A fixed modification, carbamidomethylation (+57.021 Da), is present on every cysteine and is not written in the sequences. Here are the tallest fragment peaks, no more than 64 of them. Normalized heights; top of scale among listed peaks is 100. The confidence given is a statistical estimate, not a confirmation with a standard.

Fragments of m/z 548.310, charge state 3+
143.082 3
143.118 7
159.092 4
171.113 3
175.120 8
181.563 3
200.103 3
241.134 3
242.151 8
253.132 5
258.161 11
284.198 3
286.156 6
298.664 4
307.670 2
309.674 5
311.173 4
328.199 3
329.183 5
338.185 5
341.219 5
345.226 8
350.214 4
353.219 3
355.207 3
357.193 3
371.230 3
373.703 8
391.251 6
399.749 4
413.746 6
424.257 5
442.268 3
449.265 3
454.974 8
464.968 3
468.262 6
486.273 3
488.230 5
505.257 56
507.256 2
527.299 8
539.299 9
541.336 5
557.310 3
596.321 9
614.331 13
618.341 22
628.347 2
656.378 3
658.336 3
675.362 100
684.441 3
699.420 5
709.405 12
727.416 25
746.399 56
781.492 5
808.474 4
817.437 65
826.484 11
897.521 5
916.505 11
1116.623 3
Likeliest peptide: WVAK[Acetyl]SLVAAGLCK[Acetyl]R
Assignment confidence: probable
Modifications: acetylation on K4 and acetylation on K13; Elemental formula: C74H123N21O19S; Share of listed intensity explained: 88%; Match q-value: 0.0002; Measured neutral mass: 1641.908 Da; Residues whose order the peaks leave open: W1-V2
Labelled peaks:
- y1, 175.12
- y2, 345.23
- y3, 505.26
- y3++, 253.13
- y4, 618.34
- y4++, 309.67
- y5, 675.36
- y5++, 338.19
- y6, 746.40
- y6++, 373.70
- y7, 817.44
- y8, 916.51
- y10, 1116.62
- b2, 286.16
- b3, 357.19
- b4, 527.30
- b5, 614.33
- b5++, 307.67
- b6, 727.42
- b7, 826.48
- b7++, 413.75
- b8, 897.52
- b8++, 449.27
- y2-NH3, 328.20
- y3-NH3, 488.23
- y5-NH3, 658.34
- b5-H2O, 596.32
- b5-H2O++, 298.66
- b6-H2O, 709.41
- b6-H2O++, 355.21
- b7-H2O, 808.47
- a2, 258.16
- a6, 699.42
- AA internal, 143.08
- VA internal, 171.11
- AAG internal, 200.10
- AK[Acetyl] internal, 242.15
- LVA internal, 284.20
- AK[Acetyl]S-H2O internal, 311.17
- AK[Acetyl]S internal, 329.18
- VAK[Acetyl] internal, 341.22
- K[Acetyl]SL-H2O internal, 353.22
- K[Acetyl]SL internal, 371.23
- AK[Acetyl]SL internal, 442.27
- imm. K(ac), 143.12
- imm. W, 159.09

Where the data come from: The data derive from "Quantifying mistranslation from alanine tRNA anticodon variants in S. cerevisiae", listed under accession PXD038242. The sample was taken from Saccharomyces cerevisiae. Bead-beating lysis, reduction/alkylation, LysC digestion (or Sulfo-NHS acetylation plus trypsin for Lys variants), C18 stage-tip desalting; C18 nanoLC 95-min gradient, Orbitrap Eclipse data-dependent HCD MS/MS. Experimental condition: material: cells; medium: medium lacking leucine and uracil. The protease here was trypsin. Measured on Orbitrap Eclipse (HCD).